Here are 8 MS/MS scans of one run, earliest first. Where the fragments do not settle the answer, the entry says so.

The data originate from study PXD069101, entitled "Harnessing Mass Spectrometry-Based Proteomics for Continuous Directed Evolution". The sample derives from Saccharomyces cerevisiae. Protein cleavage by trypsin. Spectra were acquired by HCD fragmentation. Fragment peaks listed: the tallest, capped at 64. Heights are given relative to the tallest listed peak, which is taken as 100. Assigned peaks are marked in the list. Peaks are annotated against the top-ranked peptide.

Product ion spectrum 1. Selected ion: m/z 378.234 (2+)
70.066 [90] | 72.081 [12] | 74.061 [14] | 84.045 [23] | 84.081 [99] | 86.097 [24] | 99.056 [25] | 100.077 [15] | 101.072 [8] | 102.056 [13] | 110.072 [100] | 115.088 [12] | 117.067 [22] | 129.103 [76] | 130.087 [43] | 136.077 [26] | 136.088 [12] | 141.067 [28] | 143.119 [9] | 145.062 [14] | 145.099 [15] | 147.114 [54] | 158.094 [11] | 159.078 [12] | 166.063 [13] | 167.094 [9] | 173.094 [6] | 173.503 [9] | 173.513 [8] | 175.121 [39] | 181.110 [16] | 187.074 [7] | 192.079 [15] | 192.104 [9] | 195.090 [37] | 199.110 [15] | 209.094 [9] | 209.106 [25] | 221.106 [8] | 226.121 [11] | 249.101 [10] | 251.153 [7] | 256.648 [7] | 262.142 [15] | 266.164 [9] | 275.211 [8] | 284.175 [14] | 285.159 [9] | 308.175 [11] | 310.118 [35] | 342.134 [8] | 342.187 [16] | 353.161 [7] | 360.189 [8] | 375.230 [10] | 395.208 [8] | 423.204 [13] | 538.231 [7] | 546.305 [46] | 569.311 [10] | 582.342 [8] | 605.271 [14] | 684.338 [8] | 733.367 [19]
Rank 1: unassigned

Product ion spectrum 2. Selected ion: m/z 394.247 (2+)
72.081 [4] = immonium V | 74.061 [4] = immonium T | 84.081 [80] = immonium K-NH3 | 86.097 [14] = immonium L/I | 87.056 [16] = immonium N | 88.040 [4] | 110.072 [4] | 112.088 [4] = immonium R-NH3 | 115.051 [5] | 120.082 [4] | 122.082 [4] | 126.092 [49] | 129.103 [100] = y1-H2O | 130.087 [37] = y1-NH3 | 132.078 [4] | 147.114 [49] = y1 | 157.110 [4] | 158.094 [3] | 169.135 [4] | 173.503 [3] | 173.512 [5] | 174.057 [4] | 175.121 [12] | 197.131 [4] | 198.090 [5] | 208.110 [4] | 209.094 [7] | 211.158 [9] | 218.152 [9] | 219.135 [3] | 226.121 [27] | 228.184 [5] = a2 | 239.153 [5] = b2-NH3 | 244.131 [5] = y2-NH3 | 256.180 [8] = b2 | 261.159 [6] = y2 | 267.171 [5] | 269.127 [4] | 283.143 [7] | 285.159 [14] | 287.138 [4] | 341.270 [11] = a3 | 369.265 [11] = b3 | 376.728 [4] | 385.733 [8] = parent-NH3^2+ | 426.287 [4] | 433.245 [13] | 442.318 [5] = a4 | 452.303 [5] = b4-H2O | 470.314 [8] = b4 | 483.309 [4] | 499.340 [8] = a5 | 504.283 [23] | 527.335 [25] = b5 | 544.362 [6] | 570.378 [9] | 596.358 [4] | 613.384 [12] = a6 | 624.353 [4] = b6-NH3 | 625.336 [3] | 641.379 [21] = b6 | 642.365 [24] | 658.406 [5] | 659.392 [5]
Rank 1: RVITGNK (very high, 98%)
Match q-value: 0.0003; Organism: Saccharomyces cerevisiae

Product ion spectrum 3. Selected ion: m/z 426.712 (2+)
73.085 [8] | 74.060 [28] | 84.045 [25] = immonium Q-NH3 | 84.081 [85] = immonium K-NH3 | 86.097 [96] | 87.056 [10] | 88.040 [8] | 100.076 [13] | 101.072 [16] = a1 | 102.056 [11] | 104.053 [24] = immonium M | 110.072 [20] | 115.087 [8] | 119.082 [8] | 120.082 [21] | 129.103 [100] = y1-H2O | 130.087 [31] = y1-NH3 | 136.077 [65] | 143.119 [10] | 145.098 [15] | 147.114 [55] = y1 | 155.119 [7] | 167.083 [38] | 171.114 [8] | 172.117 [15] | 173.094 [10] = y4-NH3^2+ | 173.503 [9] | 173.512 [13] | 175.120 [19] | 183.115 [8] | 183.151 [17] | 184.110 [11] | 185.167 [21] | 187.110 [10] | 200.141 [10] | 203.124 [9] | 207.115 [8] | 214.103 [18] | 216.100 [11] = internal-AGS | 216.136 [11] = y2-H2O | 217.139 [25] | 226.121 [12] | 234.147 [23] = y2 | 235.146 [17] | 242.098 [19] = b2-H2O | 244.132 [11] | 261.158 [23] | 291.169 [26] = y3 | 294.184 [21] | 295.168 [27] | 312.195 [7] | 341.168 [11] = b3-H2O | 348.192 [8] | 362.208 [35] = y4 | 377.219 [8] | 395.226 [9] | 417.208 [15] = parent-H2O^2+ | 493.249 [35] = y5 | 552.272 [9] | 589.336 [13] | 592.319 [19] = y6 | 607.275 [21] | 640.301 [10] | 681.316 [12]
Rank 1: QMVMAGSK via the M+1 peak (high, 90%)
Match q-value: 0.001; Organism: Saccharomyces cerevisiae

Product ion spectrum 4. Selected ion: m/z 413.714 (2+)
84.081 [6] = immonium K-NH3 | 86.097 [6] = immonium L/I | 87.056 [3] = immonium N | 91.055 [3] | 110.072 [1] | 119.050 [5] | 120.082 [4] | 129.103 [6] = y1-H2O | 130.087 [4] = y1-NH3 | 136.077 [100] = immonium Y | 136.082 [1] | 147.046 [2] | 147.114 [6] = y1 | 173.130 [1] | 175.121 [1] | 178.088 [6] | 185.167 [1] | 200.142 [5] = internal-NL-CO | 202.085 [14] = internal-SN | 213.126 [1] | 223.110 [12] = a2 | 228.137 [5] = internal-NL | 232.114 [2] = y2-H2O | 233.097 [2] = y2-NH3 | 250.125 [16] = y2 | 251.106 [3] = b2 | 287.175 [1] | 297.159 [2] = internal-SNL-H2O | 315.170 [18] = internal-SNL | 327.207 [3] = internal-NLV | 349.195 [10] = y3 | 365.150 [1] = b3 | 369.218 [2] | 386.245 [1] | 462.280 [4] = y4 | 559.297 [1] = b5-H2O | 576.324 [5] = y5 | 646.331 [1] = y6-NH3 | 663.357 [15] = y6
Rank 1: YSNLVCK (very high, 99%)
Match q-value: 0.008; Organism: Saccharomyces cerevisiae

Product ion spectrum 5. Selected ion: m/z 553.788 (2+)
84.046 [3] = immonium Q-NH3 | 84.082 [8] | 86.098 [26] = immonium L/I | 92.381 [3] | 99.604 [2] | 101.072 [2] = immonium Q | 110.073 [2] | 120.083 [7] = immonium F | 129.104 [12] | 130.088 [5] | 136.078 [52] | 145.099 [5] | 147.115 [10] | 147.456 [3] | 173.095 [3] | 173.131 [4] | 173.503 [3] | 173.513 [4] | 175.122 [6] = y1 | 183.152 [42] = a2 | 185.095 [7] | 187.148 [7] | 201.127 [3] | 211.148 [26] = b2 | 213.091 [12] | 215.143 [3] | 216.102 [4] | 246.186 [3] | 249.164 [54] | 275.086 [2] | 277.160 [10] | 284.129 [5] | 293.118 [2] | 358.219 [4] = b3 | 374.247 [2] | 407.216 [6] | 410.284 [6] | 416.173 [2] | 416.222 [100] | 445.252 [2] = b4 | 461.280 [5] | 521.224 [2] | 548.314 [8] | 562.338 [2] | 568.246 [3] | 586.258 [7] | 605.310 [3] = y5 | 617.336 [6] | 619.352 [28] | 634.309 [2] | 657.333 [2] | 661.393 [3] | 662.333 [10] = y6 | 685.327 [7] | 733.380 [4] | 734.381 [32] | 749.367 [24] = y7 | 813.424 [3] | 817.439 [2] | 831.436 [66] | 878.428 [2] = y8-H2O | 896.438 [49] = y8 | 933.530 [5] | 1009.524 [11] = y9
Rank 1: PLFSGSSQQR (very high, 99%)
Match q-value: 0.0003; Organism: Saccharomyces cerevisiae

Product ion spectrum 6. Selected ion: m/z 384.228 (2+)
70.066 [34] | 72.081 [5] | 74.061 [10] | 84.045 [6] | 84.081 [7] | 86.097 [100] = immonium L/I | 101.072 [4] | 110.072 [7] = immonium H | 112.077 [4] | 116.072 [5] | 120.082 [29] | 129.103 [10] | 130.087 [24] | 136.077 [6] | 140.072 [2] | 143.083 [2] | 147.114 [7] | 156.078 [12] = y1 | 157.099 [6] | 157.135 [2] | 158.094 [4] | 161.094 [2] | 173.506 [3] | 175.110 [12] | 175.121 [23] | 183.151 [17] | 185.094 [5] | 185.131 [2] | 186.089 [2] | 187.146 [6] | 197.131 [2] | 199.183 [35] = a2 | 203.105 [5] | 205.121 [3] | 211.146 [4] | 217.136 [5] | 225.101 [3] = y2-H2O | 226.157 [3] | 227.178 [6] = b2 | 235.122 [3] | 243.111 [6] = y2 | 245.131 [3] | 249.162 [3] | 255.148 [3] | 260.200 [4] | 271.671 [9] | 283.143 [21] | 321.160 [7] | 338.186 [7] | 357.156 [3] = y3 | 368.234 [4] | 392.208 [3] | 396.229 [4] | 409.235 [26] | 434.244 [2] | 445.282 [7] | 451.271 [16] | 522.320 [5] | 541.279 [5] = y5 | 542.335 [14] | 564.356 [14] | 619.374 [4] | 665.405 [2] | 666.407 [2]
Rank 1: IIALNSH (very low, 30%)

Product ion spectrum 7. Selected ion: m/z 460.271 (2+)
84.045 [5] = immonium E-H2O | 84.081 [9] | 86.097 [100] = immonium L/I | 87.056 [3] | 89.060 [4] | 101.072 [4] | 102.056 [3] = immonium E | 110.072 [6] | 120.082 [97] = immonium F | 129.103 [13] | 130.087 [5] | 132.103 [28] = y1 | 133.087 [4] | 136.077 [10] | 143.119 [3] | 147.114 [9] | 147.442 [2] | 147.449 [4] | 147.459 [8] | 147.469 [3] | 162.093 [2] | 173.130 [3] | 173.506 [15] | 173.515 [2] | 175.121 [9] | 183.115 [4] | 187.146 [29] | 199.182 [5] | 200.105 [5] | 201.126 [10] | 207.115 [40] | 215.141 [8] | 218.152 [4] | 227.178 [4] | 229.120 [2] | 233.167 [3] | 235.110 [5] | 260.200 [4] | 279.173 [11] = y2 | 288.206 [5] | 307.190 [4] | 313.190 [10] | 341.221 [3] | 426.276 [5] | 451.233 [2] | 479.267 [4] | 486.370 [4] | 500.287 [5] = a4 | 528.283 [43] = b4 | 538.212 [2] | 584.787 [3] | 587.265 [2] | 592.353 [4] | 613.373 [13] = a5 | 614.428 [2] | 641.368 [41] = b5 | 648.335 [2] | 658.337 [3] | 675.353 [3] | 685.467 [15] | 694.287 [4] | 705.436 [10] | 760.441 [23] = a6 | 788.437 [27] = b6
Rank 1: LREEIFI (moderate, 65%)

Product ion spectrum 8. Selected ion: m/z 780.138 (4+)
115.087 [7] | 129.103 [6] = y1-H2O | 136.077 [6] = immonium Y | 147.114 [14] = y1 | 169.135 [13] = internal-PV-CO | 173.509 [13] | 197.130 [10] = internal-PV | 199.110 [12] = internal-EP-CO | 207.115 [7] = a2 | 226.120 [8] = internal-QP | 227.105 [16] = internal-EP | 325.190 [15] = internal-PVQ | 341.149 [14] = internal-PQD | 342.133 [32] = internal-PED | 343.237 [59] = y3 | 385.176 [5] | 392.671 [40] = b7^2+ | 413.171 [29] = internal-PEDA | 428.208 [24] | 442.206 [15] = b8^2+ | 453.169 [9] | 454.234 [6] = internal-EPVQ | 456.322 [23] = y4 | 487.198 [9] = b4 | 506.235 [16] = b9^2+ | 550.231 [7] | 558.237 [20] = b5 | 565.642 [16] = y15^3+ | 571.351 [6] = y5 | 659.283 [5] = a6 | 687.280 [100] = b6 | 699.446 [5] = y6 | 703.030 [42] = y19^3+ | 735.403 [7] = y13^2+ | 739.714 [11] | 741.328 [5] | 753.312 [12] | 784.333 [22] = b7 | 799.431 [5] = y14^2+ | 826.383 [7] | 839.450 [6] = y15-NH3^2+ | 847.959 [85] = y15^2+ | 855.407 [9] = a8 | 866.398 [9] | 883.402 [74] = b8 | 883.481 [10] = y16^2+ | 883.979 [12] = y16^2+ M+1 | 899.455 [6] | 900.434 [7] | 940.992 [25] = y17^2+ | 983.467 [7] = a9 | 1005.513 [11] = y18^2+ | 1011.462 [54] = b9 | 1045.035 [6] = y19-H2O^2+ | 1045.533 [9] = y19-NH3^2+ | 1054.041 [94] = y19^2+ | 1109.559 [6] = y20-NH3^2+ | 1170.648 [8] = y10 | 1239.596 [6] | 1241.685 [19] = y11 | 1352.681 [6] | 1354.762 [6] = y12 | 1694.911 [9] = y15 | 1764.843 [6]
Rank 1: AYDHAEPVQPEDAPQDIANDELKDIPVK (very high, 99%)
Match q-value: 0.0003; Organism: Saccharomyces cerevisiae